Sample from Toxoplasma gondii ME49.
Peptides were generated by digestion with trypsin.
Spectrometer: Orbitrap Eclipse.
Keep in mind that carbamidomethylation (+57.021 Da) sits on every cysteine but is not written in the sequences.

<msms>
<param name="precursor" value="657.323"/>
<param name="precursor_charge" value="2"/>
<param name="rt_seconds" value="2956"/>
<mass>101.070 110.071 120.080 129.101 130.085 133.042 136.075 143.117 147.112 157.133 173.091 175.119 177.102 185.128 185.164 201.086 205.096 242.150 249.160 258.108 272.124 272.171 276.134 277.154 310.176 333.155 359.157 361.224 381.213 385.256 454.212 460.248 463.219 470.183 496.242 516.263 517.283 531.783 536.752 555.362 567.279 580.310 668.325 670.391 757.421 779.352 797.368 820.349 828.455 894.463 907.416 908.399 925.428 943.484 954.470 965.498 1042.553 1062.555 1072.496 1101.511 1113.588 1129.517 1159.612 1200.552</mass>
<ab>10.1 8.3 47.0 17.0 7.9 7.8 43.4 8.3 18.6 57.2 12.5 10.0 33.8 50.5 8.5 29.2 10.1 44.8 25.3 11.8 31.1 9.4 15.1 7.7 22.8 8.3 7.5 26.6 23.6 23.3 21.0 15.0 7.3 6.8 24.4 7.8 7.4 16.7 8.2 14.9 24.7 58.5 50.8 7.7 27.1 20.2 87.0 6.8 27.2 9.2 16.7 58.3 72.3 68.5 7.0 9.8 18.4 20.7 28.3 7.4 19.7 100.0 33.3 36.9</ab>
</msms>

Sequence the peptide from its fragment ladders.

The precursor has m/z 657.323 and charge 2+, which gives a neutral mass of 1312.631 Da.

For the y series, read from the C-terminus and start from water plus a proton (19.018):
y1 147.112: +128.094 = K
y2 310.176: +163.064 = Y
y3 381.213: +71.037 = A
y4 496.242: +115.029 = D
y5 567.279: +71.037 = A
y6 668.325: +101.046 = T
y7 797.368: +129.043 = E
y8 925.428: +128.060 = Q
y9 1072.496: +147.068 = F
y10 1129.517: +57.021 = G
y11 1200.552: +71.035 = A
Last y -> MH+ (whole peptide): 113.09 = L/I

Reading the b ions from the N-terminus, with a proton (1.007) as the start:
b2 185.128: +184.121 = a gap consistent with A + L/I
b3 242.150: +57.022 = G
b5 517.283: +275.133 = a gap consistent with F + Q, or K + M(+15.99)

Match = LAGFQETADAYK, mass (calc.) = 1312.630 Da. Telling L from I takes more than these masses.

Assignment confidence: high, 99%
Fragment assignments: 147.112 y1; 310.176 y2; 381.213 y3; 496.242 y4; 567.279 y5; 668.325 y6; 797.368 y7; 925.428 y8; 463.219 y8^2; 1072.496 y9; 536.752 y9^2; 1129.517 y10; 1200.552 y11; 185.128 b2; 242.150 b3; 517.283 b5; 129.101 y1-H2O; 130.085 y1-NH3; 779.352 y7-H2O; 907.416 y8-H2O; 908.399 y8-NH3; 454.212 y8-H2O^2; 157.133 a2; 173.091 int(TA); 177.102 int(GF-CO); 205.096 int(GF); 258.108 int(QE); 276.134 int(FQ); 333.155 int(GFQ); 359.157 int(QET); 101.070 Imm-Q; 120.080 Imm-F; 136.075 Imm-Y